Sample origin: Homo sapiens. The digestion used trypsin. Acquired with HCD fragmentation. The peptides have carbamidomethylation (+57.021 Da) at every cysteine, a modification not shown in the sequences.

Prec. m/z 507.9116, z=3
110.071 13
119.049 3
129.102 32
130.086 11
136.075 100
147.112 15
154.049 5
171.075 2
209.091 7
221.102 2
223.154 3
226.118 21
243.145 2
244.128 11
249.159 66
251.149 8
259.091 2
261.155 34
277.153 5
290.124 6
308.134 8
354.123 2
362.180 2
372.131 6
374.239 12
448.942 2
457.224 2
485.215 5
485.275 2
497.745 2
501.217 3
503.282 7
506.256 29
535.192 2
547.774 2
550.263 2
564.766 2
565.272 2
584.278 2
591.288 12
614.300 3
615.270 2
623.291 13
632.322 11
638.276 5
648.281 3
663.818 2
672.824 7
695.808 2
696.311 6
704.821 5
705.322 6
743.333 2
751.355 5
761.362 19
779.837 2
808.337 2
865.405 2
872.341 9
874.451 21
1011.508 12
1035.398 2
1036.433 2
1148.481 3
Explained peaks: y1 147.112, y2 261.155, y3 374.239, y4 503.282, y5 632.322, y7 874.451, y8 1011.508, y8^2 506.256, y10^2 623.291, y11^2 704.821, b2 277.153, b5 648.281, b6 761.362, b9 1148.481, y1-H2O 129.102, y1-NH3 130.086, y2-H2O 243.145, y2-NH3 244.128, y4-H2O 485.275, y8-NH3^2 497.745, y10-CH4SO^2 591.288, y11-CH4SO^2 672.824, y11-H2O^2 695.808, y11-NH3^2 696.311, b5-CH4SO 584.278, b8-H2O^2 501.217, a2 249.159, HL-CO internal 223.154, HL internal 251.149, EE internal 259.091, SM[+15.9949]H-H2O internal 354.123, SM[+15.9949]H internal 372.131, SM[+15.9949]HL internal 485.215, YSM[+15.9949]H internal 535.192, Imm-H 110.071, Imm-Y 136.075, y11^2 M+1 705.322
Sequence: LYSM[+15.9949]HLEEEINK
Chance of being right: 99%
Formula: C66H104N16O23S; Share of listed intensity explained: 82%; Bonds covered: 10 of 11; Neutral mass: 1520.713 Da